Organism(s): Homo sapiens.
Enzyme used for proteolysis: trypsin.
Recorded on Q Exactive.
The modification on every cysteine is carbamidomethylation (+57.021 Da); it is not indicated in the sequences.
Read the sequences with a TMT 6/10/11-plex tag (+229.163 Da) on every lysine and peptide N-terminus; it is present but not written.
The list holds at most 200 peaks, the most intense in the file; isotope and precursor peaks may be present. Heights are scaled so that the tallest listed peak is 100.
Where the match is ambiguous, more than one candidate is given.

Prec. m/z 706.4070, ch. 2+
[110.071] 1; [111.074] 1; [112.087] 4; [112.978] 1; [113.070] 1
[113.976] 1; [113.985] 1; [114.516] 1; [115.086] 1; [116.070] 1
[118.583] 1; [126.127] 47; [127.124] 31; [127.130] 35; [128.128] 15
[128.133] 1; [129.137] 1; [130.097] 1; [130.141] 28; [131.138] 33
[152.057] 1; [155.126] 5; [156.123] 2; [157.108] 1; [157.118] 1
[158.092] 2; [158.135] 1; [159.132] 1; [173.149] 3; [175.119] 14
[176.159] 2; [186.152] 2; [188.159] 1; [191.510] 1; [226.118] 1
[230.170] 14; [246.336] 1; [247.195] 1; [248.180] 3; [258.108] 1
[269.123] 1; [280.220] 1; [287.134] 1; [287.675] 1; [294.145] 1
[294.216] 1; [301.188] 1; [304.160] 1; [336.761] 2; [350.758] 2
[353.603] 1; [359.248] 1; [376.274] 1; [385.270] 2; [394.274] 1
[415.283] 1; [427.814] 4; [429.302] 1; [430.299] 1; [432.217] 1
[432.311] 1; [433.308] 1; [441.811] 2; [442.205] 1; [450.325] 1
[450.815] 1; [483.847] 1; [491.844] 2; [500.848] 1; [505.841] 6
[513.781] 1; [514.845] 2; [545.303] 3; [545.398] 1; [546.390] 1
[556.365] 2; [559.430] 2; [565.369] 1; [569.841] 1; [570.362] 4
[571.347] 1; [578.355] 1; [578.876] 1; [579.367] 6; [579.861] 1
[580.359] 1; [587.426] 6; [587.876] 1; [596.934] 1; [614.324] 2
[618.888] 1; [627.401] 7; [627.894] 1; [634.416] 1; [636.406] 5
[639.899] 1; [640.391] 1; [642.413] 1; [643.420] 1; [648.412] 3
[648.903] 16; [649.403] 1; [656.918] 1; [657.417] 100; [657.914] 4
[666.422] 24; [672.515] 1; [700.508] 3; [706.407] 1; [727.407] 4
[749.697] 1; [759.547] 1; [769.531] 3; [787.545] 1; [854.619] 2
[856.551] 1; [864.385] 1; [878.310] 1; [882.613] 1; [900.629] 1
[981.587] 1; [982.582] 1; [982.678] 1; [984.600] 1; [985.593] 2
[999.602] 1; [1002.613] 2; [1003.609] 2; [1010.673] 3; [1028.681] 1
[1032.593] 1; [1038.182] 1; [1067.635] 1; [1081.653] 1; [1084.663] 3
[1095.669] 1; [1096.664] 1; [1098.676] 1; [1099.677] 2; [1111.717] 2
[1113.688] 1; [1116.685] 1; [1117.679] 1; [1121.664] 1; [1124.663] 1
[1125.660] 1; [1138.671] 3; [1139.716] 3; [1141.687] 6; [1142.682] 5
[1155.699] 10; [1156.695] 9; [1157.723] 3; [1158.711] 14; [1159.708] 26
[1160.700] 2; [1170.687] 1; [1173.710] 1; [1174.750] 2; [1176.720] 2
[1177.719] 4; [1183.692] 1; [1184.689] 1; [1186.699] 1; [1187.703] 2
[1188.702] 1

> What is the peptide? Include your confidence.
{"KLS[Phospho]LQER": 0.99}

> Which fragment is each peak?
175.119: y_1, 304.160: y_2, 432.217: y_3, 545.303: y_4, 587.426: b_1, 700.508: b_2, 157.108: y_1-18, 158.092: y_1-17, 287.134: y_2-17, 614.324: y_5-98, 727.407: y_6-98, 769.531: b_3-98, 882.613: b_4-98, 441.811: b_4-98^2+, 1010.673: b_5-98, 505.841: b_5-98^2+, 1139.716: b_6-98, 570.362: b_6-98^2+, 559.430: a_1, 672.515: a_2, 657.417: parent-98^2+, 706.407: parent^2+, 258.108: internal-QE, 112.087: R-17 immonium, 230.170: tag ion, 126.127: tag reporter, 127.124: tag reporter, 127.130: tag reporter, 128.128: tag reporter, 128.133: tag reporter, 129.137: tag reporter, 130.141: tag reporter, 131.138: tag reporter, 657.914: parent-98^2+ isotope

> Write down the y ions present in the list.
y1, y2, y3 and y4.

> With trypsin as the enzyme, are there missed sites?
1 missed: after K1.

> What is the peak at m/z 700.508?
m/z: 700.508 | Ion: b_2 | Description: the first 2 residues (KL), charge 1+